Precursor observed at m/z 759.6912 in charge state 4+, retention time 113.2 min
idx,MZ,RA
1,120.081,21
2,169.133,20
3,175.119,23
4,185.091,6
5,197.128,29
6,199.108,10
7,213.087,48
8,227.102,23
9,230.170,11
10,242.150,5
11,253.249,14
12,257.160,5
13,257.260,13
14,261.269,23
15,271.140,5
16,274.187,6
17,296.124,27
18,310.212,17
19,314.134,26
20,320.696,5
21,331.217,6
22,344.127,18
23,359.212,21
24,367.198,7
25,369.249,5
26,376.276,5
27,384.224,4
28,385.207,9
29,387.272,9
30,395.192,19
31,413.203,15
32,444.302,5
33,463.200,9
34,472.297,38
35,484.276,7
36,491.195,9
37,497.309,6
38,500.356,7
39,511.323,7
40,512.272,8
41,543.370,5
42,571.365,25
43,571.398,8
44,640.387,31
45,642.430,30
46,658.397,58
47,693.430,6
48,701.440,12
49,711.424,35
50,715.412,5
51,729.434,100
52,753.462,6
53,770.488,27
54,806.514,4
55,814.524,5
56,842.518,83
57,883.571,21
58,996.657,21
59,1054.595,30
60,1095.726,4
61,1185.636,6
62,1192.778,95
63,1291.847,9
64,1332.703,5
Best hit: [TMT6plex]-ELVSALPDMFPESVVPVLLQAALLVR, probability 0.99
Formula: C138[13C]4H236N31[15N]O38S
Intensity explained: 88%
Backbone bonds with an ion: 21 of 25
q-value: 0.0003
Source protein: Signal recognition particle subunit SRP72 (KIW84_072006, A0A9D4VM97)
Peak identities: Imm-F (120.081), internal VP-CO (169.133), y1 (175.119), internal PD-CO (185.091), internal VP (197.128), internal PE-CO (199.108), internal PD (213.087), internal PE (227.102), intact tag (230.170), internal LQ (242.150), y2-NH3 (257.160), internal QAA (271.140), y2 (274.187), internal PES-H2O (296.124), internal PVL (310.212), internal PES (314.134), a1 (331.217), internal PDM (344.127), b1 (359.212), internal AALL (369.249), internal LQAA (384.224), y3 (387.272), internal PESV (413.203), a2 (444.302), b2 (472.297), internal PDMF (491.195), y4 (500.356), internal PESVV (512.272), a3 (543.370), b3 (571.365), y5 (571.398), b4-H2O (640.387), y6 (642.430), b4 (658.397), a5 (701.440), b5-H2O (711.424), b5 (729.434), y7-NH3 (753.462), y7 (770.488), a6 (814.524), b6 (842.518), y8 (883.571), y9 (996.657), b8 (1054.595), y10 (1095.726), b9 (1185.636), y11 (1192.778), y12 (1291.847), b10 (1332.703)

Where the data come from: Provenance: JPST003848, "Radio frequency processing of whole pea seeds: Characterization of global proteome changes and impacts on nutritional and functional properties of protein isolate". The analysed material came from Lathyrus oleraceus subsp. oleraceus. Proteolysis: trypsin. Acquisition was done on Q Exactive.